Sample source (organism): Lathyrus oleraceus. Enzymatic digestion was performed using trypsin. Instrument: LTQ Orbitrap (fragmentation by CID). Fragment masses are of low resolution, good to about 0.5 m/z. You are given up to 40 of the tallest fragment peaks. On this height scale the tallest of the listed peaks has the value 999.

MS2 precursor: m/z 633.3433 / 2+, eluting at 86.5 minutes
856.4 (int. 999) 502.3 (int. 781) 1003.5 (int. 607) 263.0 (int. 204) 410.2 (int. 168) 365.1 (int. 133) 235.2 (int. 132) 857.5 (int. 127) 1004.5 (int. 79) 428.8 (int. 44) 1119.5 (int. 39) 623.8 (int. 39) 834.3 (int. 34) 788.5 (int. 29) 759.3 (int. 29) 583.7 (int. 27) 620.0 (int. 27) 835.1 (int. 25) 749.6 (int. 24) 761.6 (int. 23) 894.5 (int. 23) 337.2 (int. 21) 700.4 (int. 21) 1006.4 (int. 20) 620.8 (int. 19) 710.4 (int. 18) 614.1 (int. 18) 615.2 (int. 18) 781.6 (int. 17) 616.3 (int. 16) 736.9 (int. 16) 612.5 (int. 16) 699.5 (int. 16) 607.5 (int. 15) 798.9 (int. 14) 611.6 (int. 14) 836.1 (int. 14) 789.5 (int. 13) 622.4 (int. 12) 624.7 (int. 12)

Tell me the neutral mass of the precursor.
The expression (m/z − 1.00728) × 2 evaluates to 1264.672 Da.

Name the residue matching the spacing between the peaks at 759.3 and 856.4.
The separation is 97.1, consistent with proline (P) at residue mass 97.1.

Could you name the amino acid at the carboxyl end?
Lysine, written K.

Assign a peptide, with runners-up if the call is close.
VYFPEEQILK (secure, 99%)

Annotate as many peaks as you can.
  856.4 y7
  502.3 y8(2+)
  1003.5 y8
  263.0 b2
  410.2 b3
  235.2 a2
  857.5 y7+i
  1004.5 y8+i
  428.8 y7(2+)
  1119.5 b9
  759.3 y6
  583.7 y9(2+)
  1006.4 b8

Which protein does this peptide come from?
Phenylcoumaran benzylic ether reductase Betv6 (KIW84_024590, A0A9D5BCX8, Pisum sativum), residues 241 to 250.

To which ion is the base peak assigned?
The ion observed at m/z 856.4 is y7. It represents the last 7 residues (PEEQILK), charge 1+.